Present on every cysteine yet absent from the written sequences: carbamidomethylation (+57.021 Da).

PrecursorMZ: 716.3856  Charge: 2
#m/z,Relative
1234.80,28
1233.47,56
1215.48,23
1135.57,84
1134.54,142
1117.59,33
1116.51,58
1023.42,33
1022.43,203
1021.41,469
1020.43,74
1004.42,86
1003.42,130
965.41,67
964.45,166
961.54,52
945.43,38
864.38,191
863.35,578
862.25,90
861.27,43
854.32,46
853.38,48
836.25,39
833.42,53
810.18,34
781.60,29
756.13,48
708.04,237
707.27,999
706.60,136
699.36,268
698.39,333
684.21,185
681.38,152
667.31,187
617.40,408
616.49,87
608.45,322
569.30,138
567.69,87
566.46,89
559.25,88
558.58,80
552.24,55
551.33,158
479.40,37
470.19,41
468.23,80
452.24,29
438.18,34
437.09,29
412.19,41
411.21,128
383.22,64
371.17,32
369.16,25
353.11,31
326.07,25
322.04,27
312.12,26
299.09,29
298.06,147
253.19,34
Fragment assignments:
m/z 298.06: b3
m/z 322.04: y4
m/z 383.22: a4
m/z 411.21: b4
m/z 412.19: b4 isotope
m/z 437.09: y5
m/z 468.23: b5
m/z 551.33: b6-H2O
m/z 552.24: b6-H2O isotope
m/z 569.30: b6
m/z 608.45: y13-H2O^2
m/z 617.40: y13^2
m/z 667.31: y14^2
m/z 707.27: precursor-H2O^2
m/z 863.35: y9
m/z 864.38: y9 isotope
m/z 964.45: y10
m/z 965.41: y10 isotope
m/z 1003.42: y11-H2O
m/z 1021.41: y11
m/z 1022.43: y11 isotope
m/z 1116.51: y12-H2O
m/z 1117.59: y12-H2O isotope
m/z 1134.54: y12
m/z 1135.57: y12 isotope
m/z 1215.48: y13-H2O
Sequence: VVVLGTPAEEDGGGK(+4) [0.99]
Modified residues: a SILAC label on K15
Precursor error: +0.8 ppm
Backbone bonds with an ion: 8 of 14
Protein: Xaa-Arg dipeptidase (PM20D2, Q8IYS1)

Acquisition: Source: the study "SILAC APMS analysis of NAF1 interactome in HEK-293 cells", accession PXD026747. The sample is from Homo sapiens. Affinity purification of GFP-tagged H/ACA RNP proteins (NAF1, NHP2, GAR1) from inducible HEK293 cells with SILAC labelling against control cells without the tagged protein. The aim is to map the interactome and the assembly intermediates of box H/ACA RNPs. The sample: strain: Flp-In T-REx 293; material: cells; time: 3 h induction. Proteins were cut into peptides with trypsin. Instrument of acquisition: LTQ Orbitrap Elite. Expect fragment mass errors of up to 0.5 m/z.